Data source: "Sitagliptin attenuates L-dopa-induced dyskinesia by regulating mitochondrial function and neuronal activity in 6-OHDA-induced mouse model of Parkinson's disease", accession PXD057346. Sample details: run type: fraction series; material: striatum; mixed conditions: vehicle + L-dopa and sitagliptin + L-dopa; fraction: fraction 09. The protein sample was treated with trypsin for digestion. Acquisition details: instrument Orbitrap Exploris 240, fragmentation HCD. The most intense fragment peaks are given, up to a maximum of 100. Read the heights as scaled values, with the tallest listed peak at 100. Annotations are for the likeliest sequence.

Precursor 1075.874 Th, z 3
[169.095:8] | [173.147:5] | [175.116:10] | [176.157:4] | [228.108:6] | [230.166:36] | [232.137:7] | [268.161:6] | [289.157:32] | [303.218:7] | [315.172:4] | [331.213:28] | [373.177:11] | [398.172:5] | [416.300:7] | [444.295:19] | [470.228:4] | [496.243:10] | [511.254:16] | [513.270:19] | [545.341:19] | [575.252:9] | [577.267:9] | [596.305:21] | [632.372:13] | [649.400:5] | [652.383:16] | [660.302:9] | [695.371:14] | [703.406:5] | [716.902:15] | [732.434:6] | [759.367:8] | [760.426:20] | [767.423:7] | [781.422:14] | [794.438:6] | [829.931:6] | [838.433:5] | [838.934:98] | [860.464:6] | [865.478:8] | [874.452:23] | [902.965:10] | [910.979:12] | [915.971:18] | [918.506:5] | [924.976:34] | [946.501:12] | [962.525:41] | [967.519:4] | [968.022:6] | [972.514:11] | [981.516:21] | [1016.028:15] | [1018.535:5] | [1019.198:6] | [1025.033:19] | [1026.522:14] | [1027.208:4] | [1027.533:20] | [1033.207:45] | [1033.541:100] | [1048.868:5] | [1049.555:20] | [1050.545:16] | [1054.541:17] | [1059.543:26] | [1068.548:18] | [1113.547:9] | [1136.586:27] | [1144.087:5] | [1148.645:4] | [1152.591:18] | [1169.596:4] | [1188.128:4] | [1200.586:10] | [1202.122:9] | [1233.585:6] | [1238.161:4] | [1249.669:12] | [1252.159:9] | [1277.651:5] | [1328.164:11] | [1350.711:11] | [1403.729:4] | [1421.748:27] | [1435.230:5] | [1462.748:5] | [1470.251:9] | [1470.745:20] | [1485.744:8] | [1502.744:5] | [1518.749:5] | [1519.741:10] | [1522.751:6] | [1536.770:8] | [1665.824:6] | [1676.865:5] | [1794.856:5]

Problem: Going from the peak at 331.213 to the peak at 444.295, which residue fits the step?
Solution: The gap equals 113.082 and corresponds to leucine or isoleucine (L/I), which has a residue mass of 113.084.

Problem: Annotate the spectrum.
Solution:
175.12	y1
232.14	y2
577.27	y5
1233.59	y20²⁺
331.21	b1
444.30	b2
545.34	b3
632.37	b4
760.43	b5
946.50	b6
652.38	b7²⁺
716.90	b8²⁺
781.42	b9²⁺
1676.87	b10
838.93	b10²⁺
874.45	b11²⁺
924.98	b12²⁺
981.52	b13²⁺
1025.03	b14²⁺
1068.55	b15²⁺
1152.59	b17²⁺
1202.12	b18²⁺
315.17	y3-CH4SO
513.27	y5-CH4SO
660.30	y6-CH4SO
759.37	y7-CH4SO
1026.52	y10-CH4SO
1113.55	y11-CH4SO
1200.59	y12-CH4SO
1485.74	y15-CH4SO
829.93	b10-H2O²⁺
915.97	b12-H2O²⁺
972.51	b13-H2O²⁺
1016.03	b14-H2O²⁺
1059.54	b15-H2O²⁺
1144.09	b17-NH3²⁺
303.22	a1
416.30	a2
732.43	a5
918.51	a6
1054.54	parent-CH4SO³⁺
268.16	internal-PAV
230.17	intact tag

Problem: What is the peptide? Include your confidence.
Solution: (tmt)-TITSQWK(tmt)EEDATLSSPAVVM(ox)PTM(ox)GR
Confidence in the match: 99%